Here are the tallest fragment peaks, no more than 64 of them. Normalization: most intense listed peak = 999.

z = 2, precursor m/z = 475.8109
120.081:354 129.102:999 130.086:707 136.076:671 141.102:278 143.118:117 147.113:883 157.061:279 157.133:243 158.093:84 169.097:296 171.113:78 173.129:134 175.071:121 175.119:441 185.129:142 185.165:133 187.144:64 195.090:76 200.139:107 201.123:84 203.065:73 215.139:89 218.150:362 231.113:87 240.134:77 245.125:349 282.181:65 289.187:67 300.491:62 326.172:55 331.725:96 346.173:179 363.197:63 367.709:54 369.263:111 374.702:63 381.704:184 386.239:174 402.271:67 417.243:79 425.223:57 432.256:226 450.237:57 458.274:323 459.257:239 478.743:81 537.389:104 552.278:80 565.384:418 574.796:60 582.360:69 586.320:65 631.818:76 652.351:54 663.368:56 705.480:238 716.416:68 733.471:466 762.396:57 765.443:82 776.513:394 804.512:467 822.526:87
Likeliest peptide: VIRPVPAAK
Match confidence: confident, 99%
Mods: none | Elemental formula: C44H79N13O10 | Precursor error: -0.0 ppm | Share of listed intensity explained: 48% | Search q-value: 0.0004 | Neutral mass: 949.607 Da
Fragment annotation: 147.113: y_1 | 218.150: y_2 | 289.187: y_3 | 386.239: y_4 | 582.360: y_6 | 369.263: b_3 | 565.384: b_5 | 331.725: b_6 2+ | 733.471: b_7 | 804.512: b_8 | 129.102: y_1-H2O | 130.086: y_1-NH3 | 200.139: y_2-H2O | 201.123: y_2-NH3 | 185.165: a_2 | 537.389: a_5 | 705.480: a_7 | 776.513: a_8 | 240.134: PAA internal

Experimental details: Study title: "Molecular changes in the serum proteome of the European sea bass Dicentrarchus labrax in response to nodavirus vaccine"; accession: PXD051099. Organism of origin: Dicentrarchus labrax. Proteins were digested with trypsin. Spectra were acquired on Orbitrap Exploris 480.